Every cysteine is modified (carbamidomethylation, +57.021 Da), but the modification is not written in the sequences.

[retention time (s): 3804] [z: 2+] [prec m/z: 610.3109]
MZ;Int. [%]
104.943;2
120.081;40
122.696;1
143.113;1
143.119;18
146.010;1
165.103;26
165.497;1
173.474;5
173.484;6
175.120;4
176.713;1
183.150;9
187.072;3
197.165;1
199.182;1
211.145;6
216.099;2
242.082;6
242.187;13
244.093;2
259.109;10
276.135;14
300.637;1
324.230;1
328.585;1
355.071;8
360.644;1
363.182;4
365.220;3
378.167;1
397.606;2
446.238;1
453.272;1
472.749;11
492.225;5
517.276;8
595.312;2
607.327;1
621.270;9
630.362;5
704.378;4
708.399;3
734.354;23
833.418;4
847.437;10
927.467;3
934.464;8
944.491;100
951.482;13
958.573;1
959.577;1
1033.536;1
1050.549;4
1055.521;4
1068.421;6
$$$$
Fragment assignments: {"175.120": "y1+ +R", "363.182": "y3+ +GM", "492.225": "y4+ +E", "621.270": "y5+ +E", "734.354": "y6+ +L", "847.437": "y7+ +L", "944.491": "y8+ +P", "472.749": "y8++", "276.135": "b2+ +FQ", "927.467": "y8-NH3+", "1055.521": "y9-NH3+", "259.109": "b2-NH3+", "183.150": "int PL-CO", "187.072": "int EG", "211.145": "int PL", "324.230": "int PLL", "453.272": "int PLLE", "120.081": "F immonium"}
Peptide candidates: {"FQPLLEEGMR": "confident, 99%"}
Modifications: none
Precursor mass error: +0.5 ppm
Backbone bonds with an ion: 7 of 9
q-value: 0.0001
From protein: Alanine--tRNA ligase (alaS, P61700)
Protein positions: 450-459
Measured neutral mass: 1218.607 Da
Residues whose order the peaks leave open: F1-Q2, G8-M9

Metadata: Source organism: Nitratidesulfovibrio vulgaris str. Hildenborough. Sample details: strain: Hildenborough DSM 644; material: whole cell pellet; treatment: no sulfamethoxazole; dose: 0 µM; medium: hydrogen, acetate, sulfate; time: day 31, late stationary phase; extract: tryptic digest of crude extract. The peptides result from digestion with trypsin. Instrument and fragmentation method: Orbitrap Fusion, HCD.